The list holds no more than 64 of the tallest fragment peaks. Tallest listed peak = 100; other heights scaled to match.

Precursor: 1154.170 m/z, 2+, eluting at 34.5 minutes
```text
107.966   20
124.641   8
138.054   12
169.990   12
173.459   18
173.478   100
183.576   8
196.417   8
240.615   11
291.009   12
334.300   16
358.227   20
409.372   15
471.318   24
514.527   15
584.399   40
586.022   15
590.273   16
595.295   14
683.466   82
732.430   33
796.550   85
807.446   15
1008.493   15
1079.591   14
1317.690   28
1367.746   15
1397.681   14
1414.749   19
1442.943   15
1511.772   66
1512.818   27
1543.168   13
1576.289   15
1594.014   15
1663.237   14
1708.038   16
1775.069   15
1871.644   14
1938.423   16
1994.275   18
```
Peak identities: 358.23 b1 | 471.32 b2 | 584.40 b3 | 683.47 b4 | 732.43 y4 | 796.55 b5 | 1317.69 y10 | 1414.75 y11 | 1511.77 y12
Matches:
- [+229.1629]-QLLVLPPPTGSGWPVC[+57.0215]K[+229.1629] - 0.99
Bond coverage: 8 of 16 | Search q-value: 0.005 | Source protein: Peptidase M11 gametolysin domain-containing protein (CHLRE_05g232600v5, A0A2K3DRV8) | Position in protein: 265-281 | Taxon: Chlamydomonas reinhardtii | Measured neutral mass: 2306.325 Da

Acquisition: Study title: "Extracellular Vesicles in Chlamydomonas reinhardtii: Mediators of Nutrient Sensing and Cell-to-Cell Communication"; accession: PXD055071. Organism(s): Chlamydomonas reinhardtii. The study examines extracellular vesicles released by the green microalga Chlamydomonas reinhardtii at different growth stages and under nitrogen depletion. EV proteomes were compared across logarithmic growth, nitrogen depletion and plateau (stationary) stage cultures, each in triplicate. Cells grown in TAP or nitrogen-free TAP under continuous light at 25 °C; extracellular vesicles isolated from culture medium and proteins analysed by LC-MS/MS on an Orbitrap Fusion. Experimental condition: material: extracellular vesicles from culture medium. The digesting enzyme was trypsin. Mass spectrometer: Orbitrap Fusion. Fragmentation method: HCD.